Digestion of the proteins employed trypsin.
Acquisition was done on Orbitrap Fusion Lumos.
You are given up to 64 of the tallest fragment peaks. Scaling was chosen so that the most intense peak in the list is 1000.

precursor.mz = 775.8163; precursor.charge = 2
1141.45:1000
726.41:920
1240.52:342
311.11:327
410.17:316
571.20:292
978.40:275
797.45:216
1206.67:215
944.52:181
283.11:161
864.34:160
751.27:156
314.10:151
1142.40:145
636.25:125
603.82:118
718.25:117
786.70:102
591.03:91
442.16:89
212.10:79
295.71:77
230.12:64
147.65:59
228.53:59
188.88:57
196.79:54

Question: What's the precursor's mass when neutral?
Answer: 1549.618 Da. Working: subtract the proton mass 1.00728 from the m/z, then multiply by 2.

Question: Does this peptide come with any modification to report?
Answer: Affirmative: oxidation on M1 and carbamidomethylation on C11.

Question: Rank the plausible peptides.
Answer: M[+15.9949]YVYNLDDDAC[+57.0215]R, 0.99

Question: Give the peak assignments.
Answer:
636.25 y5
751.27 y6
864.34 y7
978.40 y8
1141.45 y9
1240.52 y10
311.11 b2
410.17 b3
283.11 a2

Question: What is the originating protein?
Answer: Grasp65 (Grasp65, Q9VW57), residues 163 to 174.

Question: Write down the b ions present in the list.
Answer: b2 and b3.